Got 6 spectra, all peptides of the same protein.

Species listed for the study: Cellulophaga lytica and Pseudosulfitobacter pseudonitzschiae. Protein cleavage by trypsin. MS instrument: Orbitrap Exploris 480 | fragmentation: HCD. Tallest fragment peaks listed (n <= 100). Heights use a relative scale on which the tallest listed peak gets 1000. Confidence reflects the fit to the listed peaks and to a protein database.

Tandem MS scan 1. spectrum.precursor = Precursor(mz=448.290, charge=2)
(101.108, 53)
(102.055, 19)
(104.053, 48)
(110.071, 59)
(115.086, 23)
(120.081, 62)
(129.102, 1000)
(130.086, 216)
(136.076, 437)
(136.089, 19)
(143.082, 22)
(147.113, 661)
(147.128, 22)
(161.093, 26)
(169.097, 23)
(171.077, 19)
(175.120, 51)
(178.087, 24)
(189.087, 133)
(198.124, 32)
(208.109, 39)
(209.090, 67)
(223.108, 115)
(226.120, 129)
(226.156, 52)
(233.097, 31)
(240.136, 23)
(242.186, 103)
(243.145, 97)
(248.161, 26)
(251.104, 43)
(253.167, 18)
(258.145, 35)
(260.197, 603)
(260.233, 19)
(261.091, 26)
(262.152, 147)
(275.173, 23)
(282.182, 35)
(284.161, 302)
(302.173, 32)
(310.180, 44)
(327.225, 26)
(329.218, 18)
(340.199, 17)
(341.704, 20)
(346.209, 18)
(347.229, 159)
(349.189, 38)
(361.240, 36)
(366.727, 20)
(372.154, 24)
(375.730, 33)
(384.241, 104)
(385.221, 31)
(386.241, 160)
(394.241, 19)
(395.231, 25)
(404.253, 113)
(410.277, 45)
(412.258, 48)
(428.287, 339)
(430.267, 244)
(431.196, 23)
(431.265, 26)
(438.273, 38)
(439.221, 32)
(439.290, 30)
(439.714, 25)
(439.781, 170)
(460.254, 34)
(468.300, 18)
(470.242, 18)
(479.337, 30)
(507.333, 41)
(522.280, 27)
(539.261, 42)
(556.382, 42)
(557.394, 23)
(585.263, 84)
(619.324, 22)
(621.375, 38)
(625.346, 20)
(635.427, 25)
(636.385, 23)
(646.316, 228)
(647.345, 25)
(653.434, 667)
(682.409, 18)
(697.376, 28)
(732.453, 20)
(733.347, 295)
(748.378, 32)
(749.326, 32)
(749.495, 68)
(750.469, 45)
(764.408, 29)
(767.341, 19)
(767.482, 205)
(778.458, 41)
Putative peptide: KNPKPALK
Assignment confidence: 0.99
Assignments: y1 +K at 147.113; y2 +L at 260.197; y4 +PA at 428.287; y5 +K at 556.382; y6 +P at 653.434; y6++ at 327.225; y7 +N at 767.482; y7++ at 384.241; b2 +KN at 243.145; b3 +P at 340.199; b6 +KPA at 636.385; y1-H2O at 129.102; y1-NH3 at 130.086; y2-H2O at 242.186; y4-H2O at 410.277; y7-NH3++ at 375.730; b2-NH3 at 226.120; b6-NH3++ at 310.180; b7-NH3++ at 366.727; a1 at 101.108; prec-H2O++ at 439.290; prec-NH3++ at 439.781; int(PAL) at 282.182; int(PKPAL) at 507.333

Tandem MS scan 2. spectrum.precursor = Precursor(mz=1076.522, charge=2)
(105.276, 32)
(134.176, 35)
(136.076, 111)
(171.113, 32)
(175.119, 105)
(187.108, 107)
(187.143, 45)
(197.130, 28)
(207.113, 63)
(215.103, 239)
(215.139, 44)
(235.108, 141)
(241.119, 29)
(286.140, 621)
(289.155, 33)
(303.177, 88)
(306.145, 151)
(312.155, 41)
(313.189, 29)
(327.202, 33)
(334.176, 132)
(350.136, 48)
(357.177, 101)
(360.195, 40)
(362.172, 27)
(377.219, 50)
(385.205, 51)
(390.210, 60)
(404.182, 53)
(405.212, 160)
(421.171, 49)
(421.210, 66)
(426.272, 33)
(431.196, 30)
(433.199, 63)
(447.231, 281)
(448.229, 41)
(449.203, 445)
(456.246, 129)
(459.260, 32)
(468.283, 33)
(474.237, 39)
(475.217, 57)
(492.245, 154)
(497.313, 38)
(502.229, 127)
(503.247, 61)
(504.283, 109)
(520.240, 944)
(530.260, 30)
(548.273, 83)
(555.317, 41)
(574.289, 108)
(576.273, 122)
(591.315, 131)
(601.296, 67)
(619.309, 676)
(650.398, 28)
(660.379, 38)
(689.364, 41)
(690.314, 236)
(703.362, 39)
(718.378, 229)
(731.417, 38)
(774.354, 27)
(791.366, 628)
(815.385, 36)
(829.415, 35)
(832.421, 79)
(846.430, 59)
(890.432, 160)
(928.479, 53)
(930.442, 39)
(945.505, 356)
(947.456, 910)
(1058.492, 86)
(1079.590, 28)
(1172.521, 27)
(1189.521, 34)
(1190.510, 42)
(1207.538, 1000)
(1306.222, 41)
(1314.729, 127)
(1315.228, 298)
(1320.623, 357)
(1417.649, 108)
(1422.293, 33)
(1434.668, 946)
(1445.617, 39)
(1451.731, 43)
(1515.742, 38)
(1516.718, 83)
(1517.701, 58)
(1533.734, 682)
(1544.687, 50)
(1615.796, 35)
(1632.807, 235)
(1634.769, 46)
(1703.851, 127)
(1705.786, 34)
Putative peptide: DVAYAVVNLMEGVTNEGSGAR
Assignment confidence: 0.99
Assignments: y1 +R at 175.119; y3 +GA at 303.177; y4 +S at 390.210; y5 +G at 447.231; y6 +E at 576.273; y7 +N at 690.314; y8 +T at 791.366; y9 +V at 890.432; y10 +G at 947.456; y12 +ME at 1207.538; y13 +L at 1320.623; y14 +N at 1434.668; y15 +V at 1533.734; y16 +V at 1632.807; y17 +A at 1703.851; b2 +DV at 215.103; b3 +A at 286.140; b4 +Y at 449.203; b5 +A at 520.240; b6 +V at 619.309; b7 +V at 718.378; b8 +N at 832.421; b9 +L at 945.505; y11-H2O at 1058.492; y12-H2O at 1189.521; y12-NH3 at 1190.510; y14-NH3 at 1417.649; y15-NH3 at 1516.718; b4-H2O at 431.196; b5-H2O at 502.229; b6-H2O at 601.296; b9-NH3 at 928.479; a2 at 187.108; a4 at 421.210; a5 at 492.245; a6 at 591.315; int(VA) at 171.113; int(AY-CO) at 207.113; int(AY) at 235.108; int(AYA) at 306.145; int(VVN) at 313.189; int(VNL) at 327.202; int(VAY) at 334.176; int(VAYA) at 405.212; int(VVNL) at 426.272; Imm-Y at 136.076

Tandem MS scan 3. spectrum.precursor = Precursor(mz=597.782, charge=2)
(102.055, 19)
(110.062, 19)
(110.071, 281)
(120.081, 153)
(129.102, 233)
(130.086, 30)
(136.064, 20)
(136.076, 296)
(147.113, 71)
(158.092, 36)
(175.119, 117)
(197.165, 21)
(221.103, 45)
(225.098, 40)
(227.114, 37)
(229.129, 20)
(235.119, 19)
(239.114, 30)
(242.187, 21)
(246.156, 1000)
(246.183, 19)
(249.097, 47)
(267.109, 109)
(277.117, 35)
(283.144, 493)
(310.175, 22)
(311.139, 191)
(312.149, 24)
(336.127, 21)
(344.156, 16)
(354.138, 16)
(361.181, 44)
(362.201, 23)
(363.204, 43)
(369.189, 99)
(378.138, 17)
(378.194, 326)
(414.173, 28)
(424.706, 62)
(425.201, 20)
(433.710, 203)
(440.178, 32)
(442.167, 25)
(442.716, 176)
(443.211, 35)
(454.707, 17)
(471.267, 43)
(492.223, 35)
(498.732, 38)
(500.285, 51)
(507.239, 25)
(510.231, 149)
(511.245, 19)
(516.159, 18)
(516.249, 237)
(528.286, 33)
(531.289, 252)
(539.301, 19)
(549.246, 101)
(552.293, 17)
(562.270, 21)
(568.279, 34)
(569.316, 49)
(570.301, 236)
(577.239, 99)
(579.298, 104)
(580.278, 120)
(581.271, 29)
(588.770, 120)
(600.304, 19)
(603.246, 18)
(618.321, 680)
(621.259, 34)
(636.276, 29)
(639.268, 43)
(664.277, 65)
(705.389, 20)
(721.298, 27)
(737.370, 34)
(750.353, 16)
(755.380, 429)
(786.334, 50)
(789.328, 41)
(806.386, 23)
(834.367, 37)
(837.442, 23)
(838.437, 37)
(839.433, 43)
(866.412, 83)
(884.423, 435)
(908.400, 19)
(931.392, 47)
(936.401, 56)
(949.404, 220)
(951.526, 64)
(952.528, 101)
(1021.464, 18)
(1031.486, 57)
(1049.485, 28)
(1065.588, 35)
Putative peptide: YFEHSGIDAR
Assignment confidence: 0.99
Assignments: y1 +R at 175.119; y2 +A at 246.156; y3 +D at 361.181; y5 +GI at 531.289; y6 +S at 618.321; y7 +H at 755.380; y7++ at 378.194; y8 +E at 884.423; y8++ at 442.716; y9 +F at 1031.486; y9++ at 516.249; b2 +YF at 311.139; b3 +E at 440.178; b4 +H at 577.239; b5 +S at 664.277; b6 +G at 721.298; b8 +ID at 949.404; y1-NH3 at 158.092; y2-NH3 at 229.129; y3-NH3 at 344.156; y6-H2O at 600.304; y7-H2O at 737.370; y7-H2O++ at 369.189; y8-H2O at 866.412; y8-H2O++ at 433.710; y9-H2O++ at 507.239; b8-H2O at 931.392; a2 at 283.144; a4 at 549.246; a5 at 636.276; prec-H2O++ at 588.770; int(HS) at 225.098; int(EH-CO) at 239.114; int(EH-H2O) at 249.097; int(EH) at 267.109; int(FE) at 277.117; Imm-E at 102.055; Imm-H at 110.071; Imm-F at 120.081; Imm-Y at 136.076

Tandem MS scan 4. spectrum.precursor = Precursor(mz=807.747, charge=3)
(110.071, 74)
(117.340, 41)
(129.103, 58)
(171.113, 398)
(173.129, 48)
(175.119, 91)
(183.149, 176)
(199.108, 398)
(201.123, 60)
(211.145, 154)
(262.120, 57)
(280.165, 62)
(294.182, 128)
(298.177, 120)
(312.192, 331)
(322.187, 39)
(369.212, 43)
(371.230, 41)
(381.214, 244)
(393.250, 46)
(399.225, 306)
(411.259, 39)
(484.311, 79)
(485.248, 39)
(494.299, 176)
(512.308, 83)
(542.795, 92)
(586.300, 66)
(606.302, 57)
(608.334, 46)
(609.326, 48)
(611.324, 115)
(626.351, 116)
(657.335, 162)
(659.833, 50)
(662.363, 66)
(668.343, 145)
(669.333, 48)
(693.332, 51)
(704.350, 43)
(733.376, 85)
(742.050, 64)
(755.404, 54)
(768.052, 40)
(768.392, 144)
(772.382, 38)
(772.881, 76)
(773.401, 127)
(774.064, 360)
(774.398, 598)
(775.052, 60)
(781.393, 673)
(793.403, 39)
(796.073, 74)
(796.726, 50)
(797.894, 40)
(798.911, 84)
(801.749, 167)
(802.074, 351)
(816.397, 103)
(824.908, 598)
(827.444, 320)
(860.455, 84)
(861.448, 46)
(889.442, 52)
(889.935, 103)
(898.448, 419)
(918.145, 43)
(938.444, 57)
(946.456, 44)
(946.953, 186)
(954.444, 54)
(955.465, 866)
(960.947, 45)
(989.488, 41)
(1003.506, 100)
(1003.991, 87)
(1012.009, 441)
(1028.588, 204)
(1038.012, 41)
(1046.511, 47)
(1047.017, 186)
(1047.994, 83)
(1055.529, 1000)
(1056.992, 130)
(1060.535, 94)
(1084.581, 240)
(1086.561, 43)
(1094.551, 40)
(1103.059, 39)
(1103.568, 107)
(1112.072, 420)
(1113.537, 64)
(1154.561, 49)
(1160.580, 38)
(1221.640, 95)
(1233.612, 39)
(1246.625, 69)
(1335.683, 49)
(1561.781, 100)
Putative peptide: TPLSLNFSPENHKEGLATYFR
Assignment confidence: 0.99
Assignments: y1 +R at 175.119; y2 +F at 322.187; y3 +Y at 485.248; y4 +T at 586.300; y5 +A at 657.335; y7 +GL at 827.444; y9 +KE at 1084.581; y9++ at 542.795; y10 +H at 1221.640; y10++ at 611.324; y11 +N at 1335.683; y11++ at 668.343; y13 +PE at 1561.781; y13++ at 781.393; y14++ +S at 824.908; y15++ +F at 898.448; y16++ +N at 955.465; y17++ +L at 1012.009; y18++ +S at 1055.529; y19++ +L at 1112.072; y20++ +P at 1160.580; y20+++ at 774.064; b2 +TP at 199.108; b3 +L at 312.192; b4 +S at 399.225; b5 +L at 512.308; b6 +N at 626.351; b8 +FS at 860.455; b10 +PE at 1086.561; b12++ +NH at 669.333; b13++ +K at 733.376; b14++ +E at 797.894; y11-NH3++ at 659.833; y13-H2O++ at 772.382; y13-NH3++ at 772.881; y14-NH3++ at 816.397; y15-H2O++ at 889.442; y15-NH3++ at 889.935; y16-H2O++ at 946.456; y16-NH3++ at 946.953; y17-NH3++ at 1003.506; y18-H2O++ at 1046.511; y18-NH3++ at 1047.017; y19-H2O++ at 1103.059; b3-H2O at 294.182; b4-H2O at 381.214; b5-H2O at 494.299; b6-H2O at 608.334; b6-NH3 at 609.326; b7-H2O at 755.404; a2 at 171.113; a4 at 371.230; a5 at 484.311; prec-H2O+++ at 801.749; prec-NH3+++ at 802.074; int(LS-CO) at 173.129; int(PL-CO) at 183.149; int(LS) at 201.123; int(PL) at 211.145; int(NF) at 262.120; int(PLS-H2O) at 280.165; int(PLS) at 298.177; int(PLSL) at 411.259; int(PENHK) at 606.302; Imm-H at 110.071; y20+++ 13C at 774.398

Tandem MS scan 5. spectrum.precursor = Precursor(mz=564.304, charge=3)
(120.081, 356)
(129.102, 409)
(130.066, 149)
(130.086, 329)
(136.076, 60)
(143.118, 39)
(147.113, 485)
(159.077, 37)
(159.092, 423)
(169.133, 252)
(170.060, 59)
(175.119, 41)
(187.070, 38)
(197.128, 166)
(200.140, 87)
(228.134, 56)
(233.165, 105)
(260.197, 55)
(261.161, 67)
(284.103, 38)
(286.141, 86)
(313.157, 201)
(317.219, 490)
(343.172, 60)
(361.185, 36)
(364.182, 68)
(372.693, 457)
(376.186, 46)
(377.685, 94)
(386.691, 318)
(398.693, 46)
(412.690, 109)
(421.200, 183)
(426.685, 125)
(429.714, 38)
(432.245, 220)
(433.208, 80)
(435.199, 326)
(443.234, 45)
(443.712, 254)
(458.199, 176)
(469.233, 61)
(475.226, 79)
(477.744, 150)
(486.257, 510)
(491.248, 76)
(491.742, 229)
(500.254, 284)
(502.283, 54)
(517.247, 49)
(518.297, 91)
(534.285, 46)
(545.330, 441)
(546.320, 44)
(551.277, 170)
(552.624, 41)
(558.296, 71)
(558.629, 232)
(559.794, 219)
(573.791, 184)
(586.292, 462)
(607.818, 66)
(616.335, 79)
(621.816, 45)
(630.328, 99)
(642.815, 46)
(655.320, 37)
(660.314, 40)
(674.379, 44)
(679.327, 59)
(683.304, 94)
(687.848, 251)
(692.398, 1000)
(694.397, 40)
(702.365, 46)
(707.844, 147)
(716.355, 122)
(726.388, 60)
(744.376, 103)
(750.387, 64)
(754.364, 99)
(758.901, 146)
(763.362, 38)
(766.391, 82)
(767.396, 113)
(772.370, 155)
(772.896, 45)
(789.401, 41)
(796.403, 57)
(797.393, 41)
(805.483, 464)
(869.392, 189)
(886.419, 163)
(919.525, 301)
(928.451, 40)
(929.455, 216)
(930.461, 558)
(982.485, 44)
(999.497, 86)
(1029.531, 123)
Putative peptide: GERDKWNLFLDGLK
Assignment confidence: 0.99
Assignments: y1 +K at 147.113; y2 +L at 260.197; y3 +G at 317.219; y4 +D at 432.245; y5 +L at 545.330; y6 +F at 692.398; y7 +L at 805.483; y8 +N at 919.525; y12+++ at 502.283; b2 +GE at 187.070; b3 +R at 343.172; b4 +D at 458.199; b5 +K at 586.292; b6 +W at 772.370; b6++ at 386.691; b7 +N at 886.419; b7++ at 443.712; b8 +L at 999.497; b8++ at 500.254; b9++ +F at 573.791; b10++ +L at 630.328; b11++ +D at 687.848; b12++ +G at 716.355; b13++ +L at 772.896; y1-H2O at 129.102; y1-NH3 at 130.086; b6-H2O at 754.364; b6-H2O++ at 377.685; b7-NH3 at 869.392; b7-NH3++ at 435.199; b8-H2O++ at 491.248; b8-NH3++ at 491.742; b10-NH3++ at 621.816; b11-NH3++ at 679.327; b12-NH3++ at 707.844; a2 at 159.077; a6 at 744.376; prec-H2O+++ at 558.296; prec-NH3+++ at 558.629; int(NL-CO) at 200.140; int(NL) at 228.134; int(LF-CO) at 233.165; int(LF) at 261.161; int(LDG) at 286.141; int(FLD) at 376.186; int(FLDG) at 433.208; Imm-F at 120.081; Imm-W at 159.092

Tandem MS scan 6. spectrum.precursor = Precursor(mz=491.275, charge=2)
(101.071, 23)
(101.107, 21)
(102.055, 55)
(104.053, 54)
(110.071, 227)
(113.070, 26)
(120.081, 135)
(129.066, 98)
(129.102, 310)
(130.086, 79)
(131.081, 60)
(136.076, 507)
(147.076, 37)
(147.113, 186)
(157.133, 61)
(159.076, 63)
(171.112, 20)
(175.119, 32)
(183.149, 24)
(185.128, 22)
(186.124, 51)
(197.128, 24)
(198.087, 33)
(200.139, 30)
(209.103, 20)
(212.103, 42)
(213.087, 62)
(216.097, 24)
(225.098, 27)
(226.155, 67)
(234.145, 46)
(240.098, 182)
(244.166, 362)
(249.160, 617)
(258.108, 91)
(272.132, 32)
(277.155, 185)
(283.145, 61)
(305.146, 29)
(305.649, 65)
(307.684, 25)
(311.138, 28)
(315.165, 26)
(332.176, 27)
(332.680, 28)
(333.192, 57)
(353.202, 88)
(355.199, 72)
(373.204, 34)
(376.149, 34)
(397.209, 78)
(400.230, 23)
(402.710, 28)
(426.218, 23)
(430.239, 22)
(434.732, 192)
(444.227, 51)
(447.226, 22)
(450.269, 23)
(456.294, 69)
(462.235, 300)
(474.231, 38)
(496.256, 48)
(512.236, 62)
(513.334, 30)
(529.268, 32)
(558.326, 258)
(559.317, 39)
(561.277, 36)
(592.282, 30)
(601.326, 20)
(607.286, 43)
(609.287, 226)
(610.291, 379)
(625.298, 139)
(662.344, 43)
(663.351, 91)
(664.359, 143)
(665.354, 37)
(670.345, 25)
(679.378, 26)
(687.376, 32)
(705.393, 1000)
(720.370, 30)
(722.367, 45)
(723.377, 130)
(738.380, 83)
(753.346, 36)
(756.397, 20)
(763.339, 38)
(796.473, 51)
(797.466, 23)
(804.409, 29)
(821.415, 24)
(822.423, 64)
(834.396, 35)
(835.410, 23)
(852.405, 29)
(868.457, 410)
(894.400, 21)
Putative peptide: IYFGKEPK
Assignment confidence: 0.99
Assignments: y1 +K at 147.113; y2 +P at 244.166; y3 +E at 373.204; y5 +GK at 558.326; y6 +F at 705.393; y6++ at 353.202; y7 +Y at 868.457; y7++ at 434.732; b2 +IY at 277.155; b6 at 738.380; y1-H2O at 129.102; y1-NH3 at 130.086; y2-H2O at 226.155; y3-H2O at 355.199; y7-NH3++ at 426.218; b6-H2O at 720.370; a2 at 249.160; int(GK) at 186.124; int(YF-CO) at 283.145; int(YF) at 311.138; int(GKE) at 315.165; int(FGK) at 333.192; int(FGKE) at 462.235; int(YFGK) at 496.256; Imm-K at 101.107; Imm-E at 102.055; Imm-F at 120.081; Imm-Y at 136.076

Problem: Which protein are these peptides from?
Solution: Peptidoglycan glycosyltransferase (Celly_1413, F0RHX6, Cellulophaga lytica).

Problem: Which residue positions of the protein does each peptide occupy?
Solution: YFEHSGIDAR (104-113), IYFGKEPK (196-203), TPLSLNFSPENHKEGLATYFR (262-282), KNPKPALK (295-302), GERDKWNLFLDGLK (303-316), DVAYAVVNLMEGVTNEGSGAR (627-647).

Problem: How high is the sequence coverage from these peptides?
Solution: Sequence coverage is 11% (82 of 780 residues).